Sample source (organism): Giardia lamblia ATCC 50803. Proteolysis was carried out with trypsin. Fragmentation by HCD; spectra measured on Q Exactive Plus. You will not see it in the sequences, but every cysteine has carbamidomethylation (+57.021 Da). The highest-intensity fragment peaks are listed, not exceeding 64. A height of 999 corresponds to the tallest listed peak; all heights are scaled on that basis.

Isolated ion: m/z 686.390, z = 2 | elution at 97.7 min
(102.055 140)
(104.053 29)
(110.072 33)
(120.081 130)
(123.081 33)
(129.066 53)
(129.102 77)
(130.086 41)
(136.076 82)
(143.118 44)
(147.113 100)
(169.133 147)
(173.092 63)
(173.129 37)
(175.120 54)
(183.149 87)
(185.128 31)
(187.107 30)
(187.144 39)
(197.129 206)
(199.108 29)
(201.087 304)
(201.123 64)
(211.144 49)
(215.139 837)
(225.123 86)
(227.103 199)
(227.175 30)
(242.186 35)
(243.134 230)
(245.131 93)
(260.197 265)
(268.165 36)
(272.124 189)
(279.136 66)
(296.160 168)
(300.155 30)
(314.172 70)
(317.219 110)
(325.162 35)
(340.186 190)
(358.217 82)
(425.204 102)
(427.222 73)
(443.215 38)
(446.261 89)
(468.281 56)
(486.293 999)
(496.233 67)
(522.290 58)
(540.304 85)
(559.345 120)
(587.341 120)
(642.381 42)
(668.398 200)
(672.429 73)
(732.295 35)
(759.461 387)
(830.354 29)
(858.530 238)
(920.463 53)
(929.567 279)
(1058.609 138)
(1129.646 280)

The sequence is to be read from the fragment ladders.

The precursor is at m/z 686.390, its charge is 2+, and its neutral mass is 1370.765 Da.

Starting from water plus a proton (19.018), the y series reads from the C-terminus:
y1 147.113: +128.095 = K
y2 260.197: +113.084 = L/I
y3 317.219: +57.022 = G
y4 446.261: +129.042 = E
y5 559.345: +113.084 = L/I
y6 672.429: +113.084 = L/I
y7 759.461: +87.032 = S
y8 858.530: +99.069 = V
y9 929.567: +71.037 = A
y10 1058.609: +129.042 = E
y11 1129.646: +71.037 = A
Last y ion to whole peptide (MH+): 242.13 = perhaps E + L/I, or K + N (order unknown)

b series | from N-terminus | start H+ (1.007):
b2 243.134: +242.127 = perhaps E + L/I, or K + N (order unknown)
b3 314.172: +71.038 = A
b4 443.215: +129.043 = E

What the steps support is [242.127 Da]AEAVSLLEGLK; they leave the rest open. Read L as L or I.

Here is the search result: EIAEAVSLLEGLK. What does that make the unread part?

242.127 = EI (calculated 242.127)
Its calculated mass is 1370.766 Da, and the precursor gives 1370.765.

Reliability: 0.99
Fragment annotation: 215.14 a2; 759.46 y7; 201.09 int. AE; 1129.65 y11; 929.57 y9; 260.20 y2; 858.53 y8; 243.13 b2; 272.12 int. AEA; 296.16 b3-18; 102.06 a1; 1058.61 y10; 559.35 y5; 317.22 y3; 425.20 b4-18; 147.11 y1; 446.26 y4; 225.12 b2-18; 129.10 y1-18; 672.43 y6; 314.17 b3; 201.12 int. SL; 173.09 int. AE-28; 130.09 y1-17; 443.22 b4; 173.13 int. SL-28; 242.19 y2-18; 185.13 int. IA; 227.18 int. LL; 300.16 int. EAV; 187.11 int. VS